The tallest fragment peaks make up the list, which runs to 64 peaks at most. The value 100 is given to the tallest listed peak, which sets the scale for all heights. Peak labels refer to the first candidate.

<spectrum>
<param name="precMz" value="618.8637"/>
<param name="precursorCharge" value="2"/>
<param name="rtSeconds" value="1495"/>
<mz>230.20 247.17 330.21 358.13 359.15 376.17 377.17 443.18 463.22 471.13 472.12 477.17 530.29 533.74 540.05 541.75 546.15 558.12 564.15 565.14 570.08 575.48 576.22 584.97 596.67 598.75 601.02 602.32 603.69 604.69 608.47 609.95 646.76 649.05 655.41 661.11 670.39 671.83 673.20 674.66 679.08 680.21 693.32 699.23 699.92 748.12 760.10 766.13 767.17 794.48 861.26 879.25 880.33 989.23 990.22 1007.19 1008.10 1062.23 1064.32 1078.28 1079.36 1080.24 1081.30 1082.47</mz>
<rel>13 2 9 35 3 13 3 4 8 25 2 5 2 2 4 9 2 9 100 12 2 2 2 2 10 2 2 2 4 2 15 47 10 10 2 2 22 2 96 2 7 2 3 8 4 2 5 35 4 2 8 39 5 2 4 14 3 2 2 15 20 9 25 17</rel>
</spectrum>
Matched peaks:
376.17 → y1 +K[TMT6plex]
477.17 → y2 +T
564.15 → y3 +S
679.08 → y4 +D
766.13 → y5 +S
879.25 → y6 +I
358.13 → b1 +[TMT6plex]-Q
471.13 → b2 +I
558.12 → b3 +S
673.20 → b4 +D
760.10 → b5 +S
861.26 → b6 +T
748.12 → y5-H2O
540.05 → b3-H2O
330.21 → a1
443.18 → a2
530.29 → a3
609.95 → precursor-H2O++
377.17 → y1 13C
472.12 → b2 13C
565.14 → y3 13C
680.21 → y4 13C
767.17 → y5 13C
880.33 → y6 13C
Best candidate: [TMT6plex]-QISDSTK[TMT6plex]
Certainty: about even, 50%
Competing matches: [TMT6plex]-QLSDSTK[TMT6plex] [about even, 50%]
The I/L forms fit the peaks equally well.
Precursor neutral mass: 1235.713 Da

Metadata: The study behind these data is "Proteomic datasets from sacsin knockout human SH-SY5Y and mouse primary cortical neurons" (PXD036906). Sample origin: Mus musculus. The protease used was trypsin. Frag. method: CID. Fragments were measured at unit resolution, so match them within 0.5 m/z.